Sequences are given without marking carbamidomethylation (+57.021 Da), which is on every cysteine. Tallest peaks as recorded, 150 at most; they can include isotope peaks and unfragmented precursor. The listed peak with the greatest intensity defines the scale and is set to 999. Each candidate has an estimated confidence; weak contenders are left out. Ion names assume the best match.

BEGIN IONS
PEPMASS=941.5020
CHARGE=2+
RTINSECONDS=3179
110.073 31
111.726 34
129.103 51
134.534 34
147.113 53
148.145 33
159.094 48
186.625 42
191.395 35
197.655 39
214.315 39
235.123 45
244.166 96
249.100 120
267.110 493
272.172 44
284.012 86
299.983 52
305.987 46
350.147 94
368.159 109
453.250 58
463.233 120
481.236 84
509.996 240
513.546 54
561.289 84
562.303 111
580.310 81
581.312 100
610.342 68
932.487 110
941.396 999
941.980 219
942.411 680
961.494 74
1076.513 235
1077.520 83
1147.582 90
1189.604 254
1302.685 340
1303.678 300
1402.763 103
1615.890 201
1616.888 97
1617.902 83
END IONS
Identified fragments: 147.113 [y1+], 561.289 [y5+], 961.494 [y9+], 1076.513 [y10+], 1189.604 [y11+], 1302.685 [y12+], 1615.890 [y15+], 267.110 [b2+], 368.159 [b3+], 481.236 [b4+], 580.310 [b5+], 129.103 [y1-H2O+], 249.100 [b2-H2O+], 350.147 [b3-H2O+], 463.233 [b4-H2O+], 562.303 [b5-H2O+], 453.250 [a4+], 932.487 [precursor-H2O++], 110.073 [Imm-H], 1077.520 [y10+ isotope], 1303.678 [y12+ isotope], 1616.888 [y15+ isotope], 1617.902 [y15+ 2nd isotope]
Assignment: EHTLVLLDTEGLGDIEK, probability 99%
Modified residues: none; Calculated mass: 1880.9731 Da

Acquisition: Material from Homo sapiens was analysed. The method of fragmentation was HCD.